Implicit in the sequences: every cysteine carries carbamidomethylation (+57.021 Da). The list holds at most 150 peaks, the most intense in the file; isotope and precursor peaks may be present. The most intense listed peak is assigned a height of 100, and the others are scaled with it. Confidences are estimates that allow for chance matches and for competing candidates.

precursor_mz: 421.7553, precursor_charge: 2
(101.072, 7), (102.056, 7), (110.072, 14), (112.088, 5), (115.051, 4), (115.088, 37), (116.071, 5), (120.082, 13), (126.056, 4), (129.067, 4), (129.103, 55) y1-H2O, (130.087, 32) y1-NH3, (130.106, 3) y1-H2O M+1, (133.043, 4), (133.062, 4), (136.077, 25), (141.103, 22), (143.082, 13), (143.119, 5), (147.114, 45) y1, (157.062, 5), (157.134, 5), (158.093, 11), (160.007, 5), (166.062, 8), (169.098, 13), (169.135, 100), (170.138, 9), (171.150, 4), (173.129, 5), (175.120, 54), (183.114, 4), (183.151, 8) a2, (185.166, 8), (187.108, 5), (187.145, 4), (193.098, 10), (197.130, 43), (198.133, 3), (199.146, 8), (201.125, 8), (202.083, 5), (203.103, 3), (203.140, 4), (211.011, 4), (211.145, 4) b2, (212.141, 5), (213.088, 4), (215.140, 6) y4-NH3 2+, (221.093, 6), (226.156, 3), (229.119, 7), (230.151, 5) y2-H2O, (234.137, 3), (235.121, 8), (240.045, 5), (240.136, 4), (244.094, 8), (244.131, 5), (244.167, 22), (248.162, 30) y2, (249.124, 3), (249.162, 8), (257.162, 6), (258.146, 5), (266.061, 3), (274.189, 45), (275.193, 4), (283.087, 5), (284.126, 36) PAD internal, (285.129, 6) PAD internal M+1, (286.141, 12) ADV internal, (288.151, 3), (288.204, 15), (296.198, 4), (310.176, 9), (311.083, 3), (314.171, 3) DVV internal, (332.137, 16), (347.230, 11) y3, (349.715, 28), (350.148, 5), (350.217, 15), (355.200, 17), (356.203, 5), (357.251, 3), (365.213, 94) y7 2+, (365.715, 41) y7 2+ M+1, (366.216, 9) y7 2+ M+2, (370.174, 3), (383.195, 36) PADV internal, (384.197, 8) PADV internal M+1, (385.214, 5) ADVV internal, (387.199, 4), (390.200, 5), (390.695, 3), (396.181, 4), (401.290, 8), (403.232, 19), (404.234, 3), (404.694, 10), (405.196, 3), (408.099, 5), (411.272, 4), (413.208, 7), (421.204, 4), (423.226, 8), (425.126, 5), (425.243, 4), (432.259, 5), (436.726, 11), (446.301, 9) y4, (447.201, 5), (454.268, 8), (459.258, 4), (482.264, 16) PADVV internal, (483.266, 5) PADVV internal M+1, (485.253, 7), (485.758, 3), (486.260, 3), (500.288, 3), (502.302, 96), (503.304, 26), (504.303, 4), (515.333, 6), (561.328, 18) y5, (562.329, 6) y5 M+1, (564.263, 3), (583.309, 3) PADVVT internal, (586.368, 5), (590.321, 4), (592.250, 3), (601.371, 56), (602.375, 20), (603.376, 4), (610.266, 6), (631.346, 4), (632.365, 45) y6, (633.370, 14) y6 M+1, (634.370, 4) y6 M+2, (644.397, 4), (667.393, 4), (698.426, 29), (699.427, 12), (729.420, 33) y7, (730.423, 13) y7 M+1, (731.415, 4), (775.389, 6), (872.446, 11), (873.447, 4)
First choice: IPADVVTK
Probability correct: 99%
PTMs: none; Molecular formula: C38H67N9O12; Monoisotopic mass: 841.4909 Da; Error: +6.1 ppm; Intensity explained: 33%; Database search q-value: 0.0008; Protein match: 3-hydroxy-3-methylglutaryl-coenzyme A reductase 1 (HMG1, A0A1D8PD39); Protein positions: 869-876; Precursor neutral mass: 841.496 Da; Order not fixed by the main ion series: none

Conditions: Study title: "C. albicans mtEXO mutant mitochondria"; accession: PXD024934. Sample: Candida albicans. Recorded for this sample: material: isolated mitochondria; extract: FASP trypsin digest. Proteolysis was carried out with trypsin. Fragmentation was carried out by HCD, with LTQ Orbitrap Elite as the instrument.